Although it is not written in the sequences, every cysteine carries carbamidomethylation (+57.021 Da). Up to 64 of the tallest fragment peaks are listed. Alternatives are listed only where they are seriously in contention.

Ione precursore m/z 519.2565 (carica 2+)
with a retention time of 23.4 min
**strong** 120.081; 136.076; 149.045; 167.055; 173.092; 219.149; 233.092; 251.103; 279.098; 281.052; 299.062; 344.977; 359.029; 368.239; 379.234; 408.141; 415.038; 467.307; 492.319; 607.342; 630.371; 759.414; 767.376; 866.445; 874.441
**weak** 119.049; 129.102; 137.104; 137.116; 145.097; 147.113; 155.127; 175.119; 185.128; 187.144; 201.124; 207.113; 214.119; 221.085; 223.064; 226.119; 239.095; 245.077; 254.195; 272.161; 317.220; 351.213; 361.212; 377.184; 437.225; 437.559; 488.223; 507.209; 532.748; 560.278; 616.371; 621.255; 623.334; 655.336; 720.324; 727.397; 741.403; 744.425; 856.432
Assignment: YDEYVNVK[+8.0142], 99%
PTMs: a heavy SILAC label on K8
Formula: C41[13C]6H68N8[15N]2O16
Intensity explained: 38%
Cleavages seen: 7 of 7
Protein match: Programmed cell death 6-interacting protein (PDCD6IP, Q8WUM4)
Precursor neutral mass: 1036.498 Da
Ions assigned:
  136.076 immonium Y
  137.116 y1-H2O
  155.127 y1
  251.103 a2
  254.195 y2
  279.098 b2
  351.213 y3-NH3
  368.239 y3
  377.184 internal-YVN
  408.141 b3
  467.307 y4
  507.209 internal-DEYV
  630.371 y5
  741.403 y6-H2O
  759.414 y6
  856.432 y7-H2O
  874.441 y7

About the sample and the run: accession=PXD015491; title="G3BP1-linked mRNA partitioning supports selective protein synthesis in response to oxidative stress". The biological source of the sample is Homo sapiens. Recorded for this sample: strain: PC-3; material: cells; extract: streptavidin pull-down of APEX-biotinylated proteins; silac mix: light empty-vector APEX control and heavy APEX-G3BP1. Enzymatic digestion was performed using trypsin. Recorded with HCD fragmentation (instrument: Orbitrap Fusion Lumos).